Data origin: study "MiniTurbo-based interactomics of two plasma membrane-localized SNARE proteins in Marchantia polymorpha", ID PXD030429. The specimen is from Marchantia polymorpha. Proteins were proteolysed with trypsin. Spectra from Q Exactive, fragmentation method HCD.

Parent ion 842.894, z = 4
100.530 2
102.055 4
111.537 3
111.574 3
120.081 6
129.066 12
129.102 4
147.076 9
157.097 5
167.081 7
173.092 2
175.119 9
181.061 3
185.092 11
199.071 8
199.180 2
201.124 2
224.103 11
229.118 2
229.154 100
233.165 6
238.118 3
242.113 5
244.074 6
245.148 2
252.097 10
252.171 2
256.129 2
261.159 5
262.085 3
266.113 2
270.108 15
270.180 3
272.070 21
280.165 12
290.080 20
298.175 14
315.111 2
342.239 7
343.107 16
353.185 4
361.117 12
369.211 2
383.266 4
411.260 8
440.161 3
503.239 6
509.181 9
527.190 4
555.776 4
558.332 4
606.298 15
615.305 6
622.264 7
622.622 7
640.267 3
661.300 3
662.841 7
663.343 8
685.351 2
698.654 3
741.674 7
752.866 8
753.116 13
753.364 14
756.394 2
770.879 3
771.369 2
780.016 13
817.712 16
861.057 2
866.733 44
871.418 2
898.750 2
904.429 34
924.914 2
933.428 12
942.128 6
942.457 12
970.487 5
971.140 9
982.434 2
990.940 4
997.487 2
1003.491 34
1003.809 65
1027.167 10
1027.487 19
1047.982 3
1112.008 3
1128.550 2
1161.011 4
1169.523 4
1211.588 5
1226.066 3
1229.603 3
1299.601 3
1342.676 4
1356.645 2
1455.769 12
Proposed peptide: EC(+57.02)APSIIFIDEIDSLC(+57.02)GTRGEGNESEASRR
Probability correct: 0.99
Modified residues: carbamidomethylation on C2 and carbamidomethylation on C16
Calculated monoisotopic mass: 3367.5409 Da
Intensity explained: 53%
Protein match: Vesicle-fusing ATPase (AXG93_1847s1450, A0A176VH70)
Organism: Marchantia polymorpha
Observed mass: 3367.547 Da
Annotated peaks:
- 866.733: y23+++
- 904.429: y24+++
- 1003.491: y27+++
- 272.070: b2-H2O
- 290.080: b2
- 817.712: y22+++
- 343.107: b3-H2O
- 298.175: internal PSI
- 753.364: y14++
- 780.016: y21+++
- 753.116: y27++++ 13C
- 942.457: y25+++ 13C
- 280.165: internal PSI-H2O
- 933.428: y17++
- 361.117: b3
- 185.092: internal PS
- 1027.167: y28+++
- 175.119: y1
- 971.140: y26+++
- 752.866: y27++++
- 411.260: internal PSII
- 741.674: y20+++
- 167.081: internal PS-H2O
- 622.622: y17+++
- 503.239: y9++
- 233.165: internal IF-CO
- 942.128: y25+++
- 120.081: immonium F
- 157.097: internal PS-CO
- 261.159: internal IF
- 527.190: b5-H2O
- 1169.523: y21++
- 353.185: y6++
- 102.055: a1
- 1161.011: y21-NH3++
- 558.332: internal PSIIF
- 990.940: y18++
- 1112.008: y20++
- 1226.066: y22++
- 262.085: a2
- 440.161: b4-H2O
- 1299.601: y23++
- 238.118: internal APS-H2O
- 698.654: y19+++
- 1128.550: b10-H2O
- 245.148: y4++
- 924.914: y17-NH3++
- 201.124: internal SI
- 369.211: internal APSI
- 256.129: internal APS
- 229.118: internal ID
- 771.369: b7
- 982.434: y18-NH3++